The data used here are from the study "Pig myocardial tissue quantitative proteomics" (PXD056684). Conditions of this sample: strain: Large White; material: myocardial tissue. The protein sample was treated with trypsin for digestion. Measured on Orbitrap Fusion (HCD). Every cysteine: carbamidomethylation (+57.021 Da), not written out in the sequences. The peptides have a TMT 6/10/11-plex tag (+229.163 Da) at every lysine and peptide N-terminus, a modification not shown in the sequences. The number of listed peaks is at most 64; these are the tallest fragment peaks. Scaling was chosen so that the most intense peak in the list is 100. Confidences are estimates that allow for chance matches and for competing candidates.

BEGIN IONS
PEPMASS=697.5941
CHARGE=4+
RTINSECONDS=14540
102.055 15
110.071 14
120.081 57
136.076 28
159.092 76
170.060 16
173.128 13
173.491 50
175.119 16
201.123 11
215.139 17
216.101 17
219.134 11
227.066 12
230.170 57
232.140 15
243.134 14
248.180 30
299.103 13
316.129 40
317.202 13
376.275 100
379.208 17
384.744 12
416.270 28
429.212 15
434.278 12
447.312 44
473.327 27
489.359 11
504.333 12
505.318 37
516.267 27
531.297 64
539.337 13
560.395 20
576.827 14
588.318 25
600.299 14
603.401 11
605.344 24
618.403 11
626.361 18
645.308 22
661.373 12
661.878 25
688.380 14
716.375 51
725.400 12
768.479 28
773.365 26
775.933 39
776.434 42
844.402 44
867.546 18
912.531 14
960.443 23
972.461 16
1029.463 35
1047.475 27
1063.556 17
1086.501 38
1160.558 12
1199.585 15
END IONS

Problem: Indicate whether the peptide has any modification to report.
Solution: No, none.

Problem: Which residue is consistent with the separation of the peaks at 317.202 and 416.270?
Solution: The match is valine (V): gap 99.068, residue mass 99.068.

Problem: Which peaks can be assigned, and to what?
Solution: 102.055 (imm(E)) | 110.071 (imm(H)) | 120.081 (imm(F)) | 159.092 (imm(W)) | 173.128 (SI-CO internal) | 175.119 (y(1)) | 201.123 (SI internal) | 215.139 (EL-CO internal) | 230.170 (tag ion) | 232.140 (y(2)) | 243.134 (EL internal) | 316.129 (WE internal) | 317.202 (b(1)) | 379.208 (y(3)) | 416.270 (b(2)) | 429.212 (IWE internal) | 516.267 (y(4)) | 531.297 (b(3)) | 588.318 (b(4)) | 600.299 (y(10)²⁺) | 645.308 (y(5)) | 688.380 (a(5)) | 716.375 (b(5)) | 773.365 (y(6)) | 844.402 (y(7)) | 960.443 (b(7)) | 972.461 (y(8)) | 1029.463 (b(8)-H2O) | 1047.475 (b(8)) | 1086.501 (y(9)) | 1160.558 (b(9)) | 1199.585 (y(10))

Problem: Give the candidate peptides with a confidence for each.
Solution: SVDGQEDSIWELLNQAQEHFGR (prob. 99%)

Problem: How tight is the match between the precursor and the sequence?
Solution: From the calculated m/z, 697.5938, an error of +0.4 ppm follows.

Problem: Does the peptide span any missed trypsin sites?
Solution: No, none.

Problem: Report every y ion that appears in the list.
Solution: y1, y2, y3, y4, y5, y6, y7, y8, y9 and y10.